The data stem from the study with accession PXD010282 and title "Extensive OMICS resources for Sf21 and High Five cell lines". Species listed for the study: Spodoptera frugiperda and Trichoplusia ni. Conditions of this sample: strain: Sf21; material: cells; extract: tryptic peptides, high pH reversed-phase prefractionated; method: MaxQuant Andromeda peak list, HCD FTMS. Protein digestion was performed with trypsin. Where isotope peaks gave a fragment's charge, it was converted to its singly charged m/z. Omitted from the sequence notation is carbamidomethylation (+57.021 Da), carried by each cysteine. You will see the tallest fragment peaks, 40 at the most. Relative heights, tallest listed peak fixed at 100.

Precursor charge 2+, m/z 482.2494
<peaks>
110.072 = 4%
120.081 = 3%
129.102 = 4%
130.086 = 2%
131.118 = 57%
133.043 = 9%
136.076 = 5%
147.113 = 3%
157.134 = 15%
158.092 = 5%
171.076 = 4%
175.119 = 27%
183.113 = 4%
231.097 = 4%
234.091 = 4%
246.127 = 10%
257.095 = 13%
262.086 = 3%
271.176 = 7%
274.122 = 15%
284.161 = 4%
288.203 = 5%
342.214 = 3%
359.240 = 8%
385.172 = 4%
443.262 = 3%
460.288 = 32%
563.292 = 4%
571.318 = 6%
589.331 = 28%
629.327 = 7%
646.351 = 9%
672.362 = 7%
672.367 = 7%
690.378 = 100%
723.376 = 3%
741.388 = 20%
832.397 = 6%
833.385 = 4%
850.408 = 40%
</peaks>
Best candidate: LCTETALR
Chance of being right: 0.99
Other contenders: n/a
Elemental formula: C39H70N12O14S; Theoretical neutral mass: 962.4855 Da; Intensity explained: 66%; Neutral mass: 962.484 Da; Order not fixed by the main ion series: none
Peak annotations:
m/z 133.043: Imm-C(cam)
m/z 158.092: y1-NH3
m/z 175.119: y1
m/z 231.097: internal-TE
m/z 234.091: internal-CT-CO
m/z 246.127: a2
m/z 262.086: internal-CT
m/z 271.176: y2-NH3
m/z 274.122: b2
m/z 288.203: y2
m/z 342.214: y3-NH3
m/z 359.240: y3
m/z 443.262: y4-NH3
m/z 460.288: y4
m/z 571.318: y5-H2O
m/z 589.331: y5
m/z 672.367: y6-H2O
m/z 690.378: y6
m/z 832.397: y7-H2O
m/z 833.385: y7-NH3
m/z 850.408: y7